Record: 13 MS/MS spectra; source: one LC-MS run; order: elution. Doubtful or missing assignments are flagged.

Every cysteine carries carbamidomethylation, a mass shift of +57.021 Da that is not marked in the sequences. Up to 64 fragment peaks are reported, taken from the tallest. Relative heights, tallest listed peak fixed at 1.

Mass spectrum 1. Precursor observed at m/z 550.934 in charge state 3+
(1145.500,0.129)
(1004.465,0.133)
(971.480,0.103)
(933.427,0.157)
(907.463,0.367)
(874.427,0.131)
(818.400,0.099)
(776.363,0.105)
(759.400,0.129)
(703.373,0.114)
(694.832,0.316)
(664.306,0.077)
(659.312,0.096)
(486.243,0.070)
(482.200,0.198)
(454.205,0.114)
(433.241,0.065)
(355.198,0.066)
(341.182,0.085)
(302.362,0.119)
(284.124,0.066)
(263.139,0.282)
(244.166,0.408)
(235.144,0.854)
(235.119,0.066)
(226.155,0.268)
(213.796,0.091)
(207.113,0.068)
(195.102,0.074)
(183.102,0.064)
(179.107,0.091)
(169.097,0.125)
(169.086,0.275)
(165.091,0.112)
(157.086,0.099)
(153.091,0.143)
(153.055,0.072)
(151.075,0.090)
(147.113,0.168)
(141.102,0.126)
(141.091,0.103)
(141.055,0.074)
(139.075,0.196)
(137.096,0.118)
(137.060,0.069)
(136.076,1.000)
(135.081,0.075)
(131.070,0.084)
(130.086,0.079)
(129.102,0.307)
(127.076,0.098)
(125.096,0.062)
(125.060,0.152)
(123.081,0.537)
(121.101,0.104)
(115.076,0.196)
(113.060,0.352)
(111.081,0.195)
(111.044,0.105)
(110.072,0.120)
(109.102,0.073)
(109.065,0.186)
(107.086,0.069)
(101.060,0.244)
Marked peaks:
147.113: y1
244.166: y2
907.463: y8
659.312: y12++
694.832: y13++
776.363: y14++
263.139: b2
129.102: y1-H2O
130.086: y1-NH3
226.155: y2-H2O
355.198: y3-H2O
235.144: a2
664.306: internal PHTAQQ[Deamidated]
110.072: H immonium
136.076: Y immonium
Likeliest peptide: VYAGSEHPHTAQQ[Deamidated]PK 50%; alternatively VYAGSEHPHTAQ[Deamidated]QPK 40%

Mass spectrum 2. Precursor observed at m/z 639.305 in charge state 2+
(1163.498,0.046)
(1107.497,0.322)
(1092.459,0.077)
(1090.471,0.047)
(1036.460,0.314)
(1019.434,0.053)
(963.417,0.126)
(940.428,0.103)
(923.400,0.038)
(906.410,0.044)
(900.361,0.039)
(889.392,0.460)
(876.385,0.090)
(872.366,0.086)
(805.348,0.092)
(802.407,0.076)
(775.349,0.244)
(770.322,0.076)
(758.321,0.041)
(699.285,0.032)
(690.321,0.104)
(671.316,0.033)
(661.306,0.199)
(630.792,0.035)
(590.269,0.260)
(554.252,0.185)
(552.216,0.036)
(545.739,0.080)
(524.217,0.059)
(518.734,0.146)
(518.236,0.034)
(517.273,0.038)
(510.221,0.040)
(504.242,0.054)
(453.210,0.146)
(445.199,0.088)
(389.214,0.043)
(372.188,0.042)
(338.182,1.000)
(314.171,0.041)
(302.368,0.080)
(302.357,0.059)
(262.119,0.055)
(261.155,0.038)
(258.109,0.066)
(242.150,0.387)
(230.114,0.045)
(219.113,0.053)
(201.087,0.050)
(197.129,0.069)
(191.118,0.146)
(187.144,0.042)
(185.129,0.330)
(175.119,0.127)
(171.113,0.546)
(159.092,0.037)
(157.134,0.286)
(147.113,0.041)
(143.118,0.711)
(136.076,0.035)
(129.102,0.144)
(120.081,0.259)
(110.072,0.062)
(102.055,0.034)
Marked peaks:
175.119: y1
338.182: y2
453.210: y3
590.269: y4
661.306: y5
775.349: y6
889.392: y7
445.199: y7++
1036.460: y8
518.734: y8++
1107.497: y9
554.252: y9++
171.113: b2
242.150: b3
389.214: b4
940.428: b9
758.321: y6-NH3
872.366: y7-NH3
1019.434: y8-NH3
510.221: y8-NH3++
1090.471: y9-NH3
545.739: y9-NH3++
671.316: b7-NH3
923.400: b9-NH3
143.118: a2
630.792: prec-NH3++
157.134: internal IA-CO
185.129: internal IA
191.118: internal AF-CO
219.113: internal AF
262.119: internal FN
110.072: H immonium
120.081: F immonium
136.076: Y immonium
Likeliest peptide: GIAFNNAHDYR 99%
Modified residues: none
Calculated monoisotopic mass: 1276.5949 Da
Intensity explained: 79%

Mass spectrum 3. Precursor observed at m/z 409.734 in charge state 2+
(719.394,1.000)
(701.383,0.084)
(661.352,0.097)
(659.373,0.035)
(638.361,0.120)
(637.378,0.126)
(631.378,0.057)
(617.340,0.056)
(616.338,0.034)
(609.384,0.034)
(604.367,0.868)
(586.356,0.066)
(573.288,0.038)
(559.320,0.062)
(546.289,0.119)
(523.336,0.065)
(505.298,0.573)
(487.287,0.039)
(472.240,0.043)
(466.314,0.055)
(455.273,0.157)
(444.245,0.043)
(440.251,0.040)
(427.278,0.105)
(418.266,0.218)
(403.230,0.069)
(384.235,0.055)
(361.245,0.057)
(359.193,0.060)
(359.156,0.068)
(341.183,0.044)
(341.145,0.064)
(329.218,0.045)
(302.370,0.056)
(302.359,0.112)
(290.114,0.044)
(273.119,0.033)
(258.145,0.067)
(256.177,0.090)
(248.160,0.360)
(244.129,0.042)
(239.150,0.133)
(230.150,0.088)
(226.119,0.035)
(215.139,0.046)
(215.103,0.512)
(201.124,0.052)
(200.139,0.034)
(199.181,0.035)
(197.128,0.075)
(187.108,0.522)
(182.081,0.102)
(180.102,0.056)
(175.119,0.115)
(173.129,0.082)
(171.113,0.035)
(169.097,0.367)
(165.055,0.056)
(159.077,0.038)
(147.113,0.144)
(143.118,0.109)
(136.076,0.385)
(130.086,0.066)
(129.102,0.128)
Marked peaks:
147.113: y1
248.160: y2
361.245: y3
418.266: y4
505.298: y5
604.367: y6
719.394: y7
215.103: b2
129.102: y1-H2O
130.086: y1-NH3
230.150: y2-H2O
201.124: y4-NH3++
487.287: y5-H2O
586.356: y6-H2O
701.383: y7-H2O
187.108: a2
143.118: internal GL-CO
171.113: internal GL
197.128: internal LT-H2O
215.139: internal LT
226.119: internal VSG-H2O
244.129: internal VSG
258.145: internal SGL
359.156: internal DVSG
359.193: internal SGLT
Likeliest peptide: VDVSGLTK 99%
Modified residues: none
Calculated monoisotopic mass: 817.4545 Da
Intensity explained: 62%

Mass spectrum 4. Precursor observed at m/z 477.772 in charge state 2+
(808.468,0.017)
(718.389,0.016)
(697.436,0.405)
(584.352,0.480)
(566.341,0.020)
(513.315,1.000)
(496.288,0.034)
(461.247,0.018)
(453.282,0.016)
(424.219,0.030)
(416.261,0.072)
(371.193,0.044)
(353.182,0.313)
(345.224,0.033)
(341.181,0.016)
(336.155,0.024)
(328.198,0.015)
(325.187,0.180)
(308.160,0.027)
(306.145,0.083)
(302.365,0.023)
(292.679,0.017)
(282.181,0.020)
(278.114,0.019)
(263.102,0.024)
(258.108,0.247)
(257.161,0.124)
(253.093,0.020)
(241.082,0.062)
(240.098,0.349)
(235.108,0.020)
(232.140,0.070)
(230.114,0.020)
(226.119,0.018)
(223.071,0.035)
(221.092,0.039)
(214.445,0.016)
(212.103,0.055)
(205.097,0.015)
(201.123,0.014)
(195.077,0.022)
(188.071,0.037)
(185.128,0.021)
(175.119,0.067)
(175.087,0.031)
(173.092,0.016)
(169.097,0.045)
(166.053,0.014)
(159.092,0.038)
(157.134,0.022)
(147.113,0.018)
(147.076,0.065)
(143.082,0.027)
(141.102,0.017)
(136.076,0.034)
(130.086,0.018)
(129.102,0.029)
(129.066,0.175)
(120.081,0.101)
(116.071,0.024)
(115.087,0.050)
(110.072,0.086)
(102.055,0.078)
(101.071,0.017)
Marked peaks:
175.119: y1
232.140: y2
345.224: y3
416.261: y4
513.315: y5
257.161: y5++
584.352: y6
292.679: y6++
697.436: y7
258.108: b2
371.193: b3
328.198: y3-NH3
496.288: y5-NH3
808.468: y8-NH3
240.098: b2-H2O
241.082: b2-NH3
353.182: b3-H2O
424.219: b4-H2O
102.055: a1
230.114: a2
141.102: internal AP-CO
157.134: internal IA-CO
169.097: internal AP
185.128: internal IA
282.181: internal IAP
101.071: Q immonium
Likeliest peptide: EQIAPAIGR 99%
Modified residues: none
Calculated monoisotopic mass: 953.5294 Da
Intensity explained: 71%

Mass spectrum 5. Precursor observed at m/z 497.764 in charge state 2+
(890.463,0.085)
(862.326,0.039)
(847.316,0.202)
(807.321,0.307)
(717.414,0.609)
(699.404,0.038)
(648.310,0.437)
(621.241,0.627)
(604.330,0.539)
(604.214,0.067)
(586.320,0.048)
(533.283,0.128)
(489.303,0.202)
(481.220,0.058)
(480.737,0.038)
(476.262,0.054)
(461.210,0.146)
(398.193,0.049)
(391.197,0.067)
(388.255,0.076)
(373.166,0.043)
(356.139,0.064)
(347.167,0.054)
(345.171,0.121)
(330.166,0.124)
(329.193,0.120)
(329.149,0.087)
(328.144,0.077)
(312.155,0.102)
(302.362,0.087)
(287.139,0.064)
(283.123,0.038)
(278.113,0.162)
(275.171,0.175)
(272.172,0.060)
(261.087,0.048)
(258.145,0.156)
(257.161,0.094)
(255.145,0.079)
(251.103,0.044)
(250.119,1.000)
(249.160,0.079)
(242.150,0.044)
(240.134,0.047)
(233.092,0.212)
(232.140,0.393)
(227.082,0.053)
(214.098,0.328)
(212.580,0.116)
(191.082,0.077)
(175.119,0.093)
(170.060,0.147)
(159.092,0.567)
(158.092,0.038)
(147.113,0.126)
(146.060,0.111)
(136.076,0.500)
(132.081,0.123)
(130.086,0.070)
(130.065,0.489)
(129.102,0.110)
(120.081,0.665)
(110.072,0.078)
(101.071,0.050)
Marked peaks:
147.113: y1
275.171: y2
388.255: y3
489.303: y4
604.330: y5
717.414: y6
278.113: b2
391.197: b3
129.102: y1-H2O
130.086: y1-NH3
257.161: y2-H2O
258.145: y2-NH3
586.320: y5-H2O
699.404: y6-H2O
261.087: b2-NH3
250.119: a2
312.155: internal IDT-H2O
330.166: internal IDT
101.071: Q immonium
136.076: Y immonium
Likeliest peptide: NYIDTLQK 99%
Modified residues: none
Calculated monoisotopic mass: 993.5131 Da
Intensity explained: 39%

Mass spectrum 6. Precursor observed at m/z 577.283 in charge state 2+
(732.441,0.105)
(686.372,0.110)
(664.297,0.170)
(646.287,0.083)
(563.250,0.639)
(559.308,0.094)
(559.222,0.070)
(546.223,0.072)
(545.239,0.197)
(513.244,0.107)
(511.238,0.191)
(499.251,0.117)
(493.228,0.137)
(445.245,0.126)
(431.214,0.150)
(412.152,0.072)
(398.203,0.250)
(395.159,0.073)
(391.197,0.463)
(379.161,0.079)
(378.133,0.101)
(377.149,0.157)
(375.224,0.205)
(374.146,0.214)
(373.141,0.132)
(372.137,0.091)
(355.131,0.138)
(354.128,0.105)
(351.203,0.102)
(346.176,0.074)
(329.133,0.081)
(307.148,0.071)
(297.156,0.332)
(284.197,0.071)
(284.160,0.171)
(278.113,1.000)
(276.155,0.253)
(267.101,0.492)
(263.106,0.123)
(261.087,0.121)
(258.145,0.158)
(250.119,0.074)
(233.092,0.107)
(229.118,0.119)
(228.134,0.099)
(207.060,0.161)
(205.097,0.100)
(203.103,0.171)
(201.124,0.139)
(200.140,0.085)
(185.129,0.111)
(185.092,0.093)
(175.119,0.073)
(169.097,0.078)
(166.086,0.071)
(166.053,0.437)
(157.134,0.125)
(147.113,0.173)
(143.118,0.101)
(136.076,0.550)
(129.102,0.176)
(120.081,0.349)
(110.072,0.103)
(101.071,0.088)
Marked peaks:
166.053: y1
267.101: y2
395.159: y3
563.250: y5
664.297: y6
278.113: b2
391.197: b3
203.103: y2-CH4SO
377.149: y3-H2O
378.133: y3-NH3
499.251: y5-CH4SO
545.239: y5-H2O
546.223: y5-NH3
646.287: y6-H2O
261.087: b2-NH3
250.119: a2
169.097: internal PA
200.140: internal NL-CO
201.124: internal VT
228.134: internal NL
297.156: internal PAQ
398.203: internal TPAQ
101.071: Q immonium
136.076: Y immonium
Likeliest peptide: YNLVTPAQTM[Oxidation] 99%
Modified residues: oxidation on M10
Calculated monoisotopic mass: 1152.5485 Da
Intensity explained: 54%

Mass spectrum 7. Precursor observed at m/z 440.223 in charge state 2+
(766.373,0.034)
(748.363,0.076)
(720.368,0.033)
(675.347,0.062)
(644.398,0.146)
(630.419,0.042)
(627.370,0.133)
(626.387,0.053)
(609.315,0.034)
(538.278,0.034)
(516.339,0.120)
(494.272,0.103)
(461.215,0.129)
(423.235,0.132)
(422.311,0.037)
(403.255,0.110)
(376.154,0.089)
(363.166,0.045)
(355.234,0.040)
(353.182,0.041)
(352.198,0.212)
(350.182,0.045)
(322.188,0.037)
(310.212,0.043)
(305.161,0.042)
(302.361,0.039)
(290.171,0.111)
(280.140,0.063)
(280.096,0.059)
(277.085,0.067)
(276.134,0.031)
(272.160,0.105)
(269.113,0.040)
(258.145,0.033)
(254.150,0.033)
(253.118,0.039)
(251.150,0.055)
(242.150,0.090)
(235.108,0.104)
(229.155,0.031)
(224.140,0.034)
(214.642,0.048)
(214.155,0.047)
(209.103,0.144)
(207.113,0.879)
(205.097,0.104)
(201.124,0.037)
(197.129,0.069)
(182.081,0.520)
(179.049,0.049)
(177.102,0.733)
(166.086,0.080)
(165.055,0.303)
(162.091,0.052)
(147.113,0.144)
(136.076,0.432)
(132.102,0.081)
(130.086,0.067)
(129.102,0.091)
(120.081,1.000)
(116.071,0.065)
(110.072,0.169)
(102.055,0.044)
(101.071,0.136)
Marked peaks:
182.081: y1
253.118: y2
461.215: y4
675.347: y6
205.097: b2
235.108: y2-H2O
538.278: b5-H2O
609.315: b6-H2O
305.161: b6-H2O++
177.102: a2
209.103: internal HA
251.150: internal IH
280.140: internal HAA
322.188: internal IHA
352.198: internal TIH
423.235: internal TIHA
110.072: H immonium
120.081: F immonium
136.076: Y immonium
Likeliest peptide: GFTIHAAY 50%

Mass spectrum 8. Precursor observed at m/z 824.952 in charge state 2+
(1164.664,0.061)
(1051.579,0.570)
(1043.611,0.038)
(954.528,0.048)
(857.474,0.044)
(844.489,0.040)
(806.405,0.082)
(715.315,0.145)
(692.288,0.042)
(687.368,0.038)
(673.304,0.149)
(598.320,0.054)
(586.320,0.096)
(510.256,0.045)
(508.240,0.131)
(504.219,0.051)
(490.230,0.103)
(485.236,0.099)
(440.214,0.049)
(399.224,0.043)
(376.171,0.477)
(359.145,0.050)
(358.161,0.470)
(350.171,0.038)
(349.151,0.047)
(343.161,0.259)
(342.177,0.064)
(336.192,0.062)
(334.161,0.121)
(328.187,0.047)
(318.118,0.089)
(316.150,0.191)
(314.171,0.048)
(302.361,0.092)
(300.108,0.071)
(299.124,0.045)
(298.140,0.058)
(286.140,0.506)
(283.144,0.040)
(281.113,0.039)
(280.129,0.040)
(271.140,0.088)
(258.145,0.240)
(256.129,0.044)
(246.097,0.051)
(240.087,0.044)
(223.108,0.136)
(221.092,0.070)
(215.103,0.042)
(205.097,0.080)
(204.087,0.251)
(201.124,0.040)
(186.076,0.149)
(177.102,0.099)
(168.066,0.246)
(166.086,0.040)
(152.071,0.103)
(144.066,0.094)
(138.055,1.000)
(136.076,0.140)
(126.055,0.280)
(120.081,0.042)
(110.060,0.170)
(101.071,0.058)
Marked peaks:
586.320: y5
687.368: y6
857.474: y8
954.528: y9
1051.579: y10
1164.664: y11
271.140: b3
342.177: b4
485.236: b5
598.320: b6
101.071: Q immonium
Likeliest peptide: AAQAE[Methyl]LPPGITPQDVK 40%

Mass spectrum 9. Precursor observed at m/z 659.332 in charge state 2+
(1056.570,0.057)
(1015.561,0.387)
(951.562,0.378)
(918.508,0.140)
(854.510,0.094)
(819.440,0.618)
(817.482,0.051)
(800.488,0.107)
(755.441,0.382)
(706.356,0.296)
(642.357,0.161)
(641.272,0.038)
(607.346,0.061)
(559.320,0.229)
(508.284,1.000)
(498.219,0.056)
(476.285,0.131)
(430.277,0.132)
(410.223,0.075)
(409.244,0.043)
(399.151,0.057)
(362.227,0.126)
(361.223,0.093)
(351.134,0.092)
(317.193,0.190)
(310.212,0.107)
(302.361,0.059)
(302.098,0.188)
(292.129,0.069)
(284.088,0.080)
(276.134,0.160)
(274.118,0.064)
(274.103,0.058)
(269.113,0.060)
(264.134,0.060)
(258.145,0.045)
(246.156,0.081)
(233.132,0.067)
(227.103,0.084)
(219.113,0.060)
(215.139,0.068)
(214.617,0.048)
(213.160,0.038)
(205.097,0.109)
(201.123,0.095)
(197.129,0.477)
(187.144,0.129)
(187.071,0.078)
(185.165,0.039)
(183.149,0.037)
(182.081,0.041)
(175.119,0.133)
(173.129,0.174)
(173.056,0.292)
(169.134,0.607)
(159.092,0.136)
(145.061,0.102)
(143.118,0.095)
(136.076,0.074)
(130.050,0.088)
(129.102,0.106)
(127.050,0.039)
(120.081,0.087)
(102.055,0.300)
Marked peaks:
175.119: y1
246.156: y2
317.193: y3
430.277: y4
559.320: y5
706.356: y6
819.440: y7
410.223: y7++
918.508: y8
1015.561: y9
508.284: y9++
173.056: b2
302.098: b3
399.151: b4
498.219: b5
642.357: y6-CH4SO
755.441: y7-CH4SO
854.510: y8-CH4SO
951.562: y9-CH4SO
476.285: y9-CH4SO++
284.088: b3-H2O
145.061: a2
274.103: a3
169.134: internal PV-CO
185.165: internal VL-CO
187.071: internal GE
197.129: internal PV
213.160: internal VL
227.103: internal EP
310.212: internal PVL
102.055: E immonium
Likeliest peptide: DGEPVLM[Oxidation]EIAAR isolated at M+1 99%
Modified residues: oxidation on M7
Calculated monoisotopic mass: 1315.6442 Da
Intensity explained: 73%

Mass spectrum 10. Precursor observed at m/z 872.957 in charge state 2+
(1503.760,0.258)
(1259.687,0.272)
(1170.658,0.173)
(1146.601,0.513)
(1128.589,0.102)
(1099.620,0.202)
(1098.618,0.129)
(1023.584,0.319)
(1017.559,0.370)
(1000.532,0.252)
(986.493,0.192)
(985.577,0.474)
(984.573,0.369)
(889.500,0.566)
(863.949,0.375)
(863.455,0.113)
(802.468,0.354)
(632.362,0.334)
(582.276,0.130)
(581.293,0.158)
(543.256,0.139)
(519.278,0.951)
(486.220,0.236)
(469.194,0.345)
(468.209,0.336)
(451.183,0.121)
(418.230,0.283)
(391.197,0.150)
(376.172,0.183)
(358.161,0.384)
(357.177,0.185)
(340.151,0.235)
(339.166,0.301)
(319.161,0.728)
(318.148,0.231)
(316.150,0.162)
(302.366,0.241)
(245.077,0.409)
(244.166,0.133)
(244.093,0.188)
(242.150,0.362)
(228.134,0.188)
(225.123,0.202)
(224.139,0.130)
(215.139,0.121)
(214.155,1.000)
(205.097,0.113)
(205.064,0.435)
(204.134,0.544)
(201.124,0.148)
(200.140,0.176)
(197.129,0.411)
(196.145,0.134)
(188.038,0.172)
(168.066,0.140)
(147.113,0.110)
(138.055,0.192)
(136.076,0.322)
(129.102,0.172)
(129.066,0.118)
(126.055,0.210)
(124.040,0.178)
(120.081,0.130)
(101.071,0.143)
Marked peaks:
147.113: y1
204.134: y2
319.161: y3
418.230: y4
519.278: y5
632.362: y6
802.468: y8
889.500: y9
1017.559: y10
1146.601: y11
1259.687: y12
1503.760: y14
242.150: b2
357.177: b3
486.220: b4
129.102: y1-H2O
1000.532: y10-NH3
1128.589: y11-H2O
224.139: b2-H2O
225.123: b2-NH3
339.166: b3-H2O
340.151: b3-NH3
468.209: b4-H2O
469.194: b4-NH3
581.293: b5-H2O
582.276: b5-NH3
101.071: a1
214.155: a2
863.949: prec-H2O++
197.129: internal IT-H2O
201.124: internal TV
215.139: internal IT
245.077: internal N[Deamidated]E
316.150: internal TVD
358.161: internal IN[Deamidated]E
Likeliest peptide: QIN[Deamidated]ELEQSGLITVDGK 99%
Modified residues: deamidation on N3
Calculated monoisotopic mass: 1743.8891 Da
Intensity explained: 66%

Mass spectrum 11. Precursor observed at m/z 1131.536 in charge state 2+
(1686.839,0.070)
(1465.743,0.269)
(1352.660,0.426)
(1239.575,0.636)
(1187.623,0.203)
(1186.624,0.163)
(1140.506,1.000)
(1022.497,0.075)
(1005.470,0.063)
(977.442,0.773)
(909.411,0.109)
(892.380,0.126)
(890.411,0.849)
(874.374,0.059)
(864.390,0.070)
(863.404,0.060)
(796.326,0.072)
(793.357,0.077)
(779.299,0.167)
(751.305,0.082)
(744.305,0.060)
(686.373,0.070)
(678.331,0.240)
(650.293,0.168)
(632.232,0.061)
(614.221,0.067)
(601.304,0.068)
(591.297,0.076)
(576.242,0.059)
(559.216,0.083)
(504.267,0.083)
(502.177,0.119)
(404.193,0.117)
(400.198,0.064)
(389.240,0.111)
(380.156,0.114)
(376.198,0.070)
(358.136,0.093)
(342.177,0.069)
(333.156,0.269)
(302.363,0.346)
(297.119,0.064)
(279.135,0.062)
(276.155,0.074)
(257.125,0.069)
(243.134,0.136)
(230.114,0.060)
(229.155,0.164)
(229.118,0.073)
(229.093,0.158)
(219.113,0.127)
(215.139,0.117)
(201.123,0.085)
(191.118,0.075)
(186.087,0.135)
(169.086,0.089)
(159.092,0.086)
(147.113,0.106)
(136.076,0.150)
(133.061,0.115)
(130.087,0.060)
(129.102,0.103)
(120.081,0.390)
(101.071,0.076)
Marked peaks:
147.113: y1
276.155: y2
389.240: y3
504.267: y4
591.297: y5
678.331: y6
793.357: y7
890.411: y8
977.442: y9
1140.506: y10
1239.575: y11
1352.660: y12
1465.743: y13
219.113: b2
333.156: b3
404.193: b4
576.242: b6
796.326: b8
909.411: b9
1022.497: b10
129.102: y1-H2O
130.087: y1-NH3
559.216: b6-NH3
779.299: b8-NH3
892.380: b9-NH3
1005.470: b10-NH3
191.118: a2
376.198: a4
186.087: internal AN
201.123: internal DL-CO
215.139: internal LE-CO
229.118: internal DL
243.134: internal LE
257.125: internal ANA
358.136: internal NAGD
502.177: internal PDSSD
120.081: F immonium
136.076: Y immonium
Likeliest peptide: FANAGDGYLLVYSPDSSDLEK isolated at M+1 99%
Modified residues: none
Calculated monoisotopic mass: 2260.0536 Da
Intensity explained: 74%

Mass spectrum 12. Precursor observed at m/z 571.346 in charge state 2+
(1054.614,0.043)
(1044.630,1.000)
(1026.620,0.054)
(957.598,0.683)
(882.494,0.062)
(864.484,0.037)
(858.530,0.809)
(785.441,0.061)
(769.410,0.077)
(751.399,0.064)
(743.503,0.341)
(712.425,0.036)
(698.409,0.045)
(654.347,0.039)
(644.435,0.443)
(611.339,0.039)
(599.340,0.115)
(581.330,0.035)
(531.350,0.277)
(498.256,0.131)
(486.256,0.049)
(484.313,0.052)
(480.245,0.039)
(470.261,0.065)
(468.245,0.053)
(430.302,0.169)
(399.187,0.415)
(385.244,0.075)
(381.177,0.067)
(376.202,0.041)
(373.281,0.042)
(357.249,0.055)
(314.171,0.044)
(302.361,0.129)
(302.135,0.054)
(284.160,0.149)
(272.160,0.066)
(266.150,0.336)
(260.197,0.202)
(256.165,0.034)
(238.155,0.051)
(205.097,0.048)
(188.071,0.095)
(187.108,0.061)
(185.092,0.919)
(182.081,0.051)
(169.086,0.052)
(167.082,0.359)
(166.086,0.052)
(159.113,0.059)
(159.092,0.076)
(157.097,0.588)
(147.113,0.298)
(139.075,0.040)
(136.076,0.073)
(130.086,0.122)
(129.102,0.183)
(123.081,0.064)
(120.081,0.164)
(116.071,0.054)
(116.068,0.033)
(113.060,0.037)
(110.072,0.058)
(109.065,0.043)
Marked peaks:
147.113: y1
260.197: y2
373.281: y3
430.302: y4
531.350: y5
644.435: y6
743.503: y7
858.530: y8
957.598: y9
1044.630: y10
185.092: b2
284.160: b3
399.187: b4
498.256: b5
611.339: b6
769.410: b8
882.494: b9
129.102: y1-H2O
130.086: y1-NH3
1026.620: y10-H2O
167.082: b2-H2O
266.150: b3-H2O
381.177: b4-H2O
480.245: b5-H2O
751.399: b8-H2O
864.484: b9-H2O
157.097: a2
256.165: a3
470.261: a5
159.113: internal SV-CO
187.108: internal SV
272.160: internal LTG
302.135: internal SVD
314.171: internal VDV
385.244: internal LTGL
Likeliest peptide: PSVDVLTGLIK 99%
Modified residues: none
Calculated monoisotopic mass: 1140.6754 Da
Intensity explained: 83%

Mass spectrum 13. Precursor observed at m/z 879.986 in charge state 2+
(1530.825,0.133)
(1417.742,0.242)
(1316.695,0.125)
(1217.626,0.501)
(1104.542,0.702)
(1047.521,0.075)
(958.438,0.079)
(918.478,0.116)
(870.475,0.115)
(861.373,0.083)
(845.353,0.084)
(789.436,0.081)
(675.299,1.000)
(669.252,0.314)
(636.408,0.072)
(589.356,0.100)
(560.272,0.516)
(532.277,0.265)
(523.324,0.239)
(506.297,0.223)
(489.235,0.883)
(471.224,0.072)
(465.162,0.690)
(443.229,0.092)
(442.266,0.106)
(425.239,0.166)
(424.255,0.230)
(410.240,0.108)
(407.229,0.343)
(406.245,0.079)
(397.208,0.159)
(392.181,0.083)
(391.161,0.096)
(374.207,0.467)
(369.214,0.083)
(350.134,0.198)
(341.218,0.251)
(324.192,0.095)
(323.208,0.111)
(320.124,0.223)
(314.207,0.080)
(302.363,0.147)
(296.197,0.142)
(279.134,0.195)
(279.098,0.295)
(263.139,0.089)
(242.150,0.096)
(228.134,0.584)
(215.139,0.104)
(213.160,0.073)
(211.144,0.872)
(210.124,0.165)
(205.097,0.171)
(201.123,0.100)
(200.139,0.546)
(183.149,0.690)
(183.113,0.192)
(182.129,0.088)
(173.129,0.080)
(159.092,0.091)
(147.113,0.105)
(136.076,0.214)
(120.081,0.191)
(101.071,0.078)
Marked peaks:
147.113: y1
589.356: y5
789.436: y7
918.478: y8
1047.521: y9
1104.542: y10
1217.626: y11
1316.695: y12
1417.742: y13
1530.825: y14
228.134: b2
341.218: b3
442.266: b4
210.124: b2-H2O
323.208: b3-H2O
324.192: b3-NH3
424.255: b4-H2O
425.239: b4-NH3
523.324: b5-H2O
636.408: b6-H2O
101.071: a1
200.139: a2
870.475: prec-H2O++
296.197: internal VIT-H2O
314.207: internal VIT
Likeliest peptide: QVITVLGEEEATDLIK isolated at M+1 99%
Modified residues: none
Calculated monoisotopic mass: 1756.9458 Da
Intensity explained: 34%

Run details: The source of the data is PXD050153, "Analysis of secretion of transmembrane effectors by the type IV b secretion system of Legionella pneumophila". Sample organism: Legionella pneumophila. Proteolytic enzyme: trypsin. The spectra come from Q Exactive, and fragmentation was by HCD.